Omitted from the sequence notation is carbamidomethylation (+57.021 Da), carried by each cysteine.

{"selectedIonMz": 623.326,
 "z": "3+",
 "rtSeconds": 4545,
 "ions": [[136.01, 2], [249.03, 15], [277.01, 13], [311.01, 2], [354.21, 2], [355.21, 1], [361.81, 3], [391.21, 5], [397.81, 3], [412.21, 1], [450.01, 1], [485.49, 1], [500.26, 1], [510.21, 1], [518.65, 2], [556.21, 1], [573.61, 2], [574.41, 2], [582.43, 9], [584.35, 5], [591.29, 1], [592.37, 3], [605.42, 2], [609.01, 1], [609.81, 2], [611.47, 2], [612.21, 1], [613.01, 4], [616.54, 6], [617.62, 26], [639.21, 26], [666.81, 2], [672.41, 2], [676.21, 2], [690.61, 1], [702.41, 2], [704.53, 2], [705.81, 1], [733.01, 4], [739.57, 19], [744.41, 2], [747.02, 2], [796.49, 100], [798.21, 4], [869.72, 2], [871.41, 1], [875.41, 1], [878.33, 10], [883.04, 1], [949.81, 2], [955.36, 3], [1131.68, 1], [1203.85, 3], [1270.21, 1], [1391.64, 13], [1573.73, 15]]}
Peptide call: LYNSLLENAETEDTKK - highly likely, 90%
Modified residues: none | Intensity explained: 71% | Bonds covered: 7 of 15 | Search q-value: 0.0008 | Protein match: Rubrerythrin domain-containing protein (dnm_056420, A0A975BQ45) | Residues: 111-126
Fragment ions: 249.03 [a2]; 277.01 [b2]; 391.21 [b3]; 518.65 [y9++]; 582.43 [y10++]; 617.62 [parent-H2O+++]; 639.21 [y11++]; 704.53 [b6]; 739.57 [y13++]; 747.02 [b13++]; 796.49 [y14++]; 878.33 [y15++]; 1573.73 [y14-H2O]

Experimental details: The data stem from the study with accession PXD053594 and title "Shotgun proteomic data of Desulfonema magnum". The analysed material came from Desulfonema magnum str. Montpellier. Protein cleavage by trypsin. Spectra were acquired on Bruker Daltonics amaZon series. Low-resolution MS/MS; allow 0.5 m/z on fragment masses.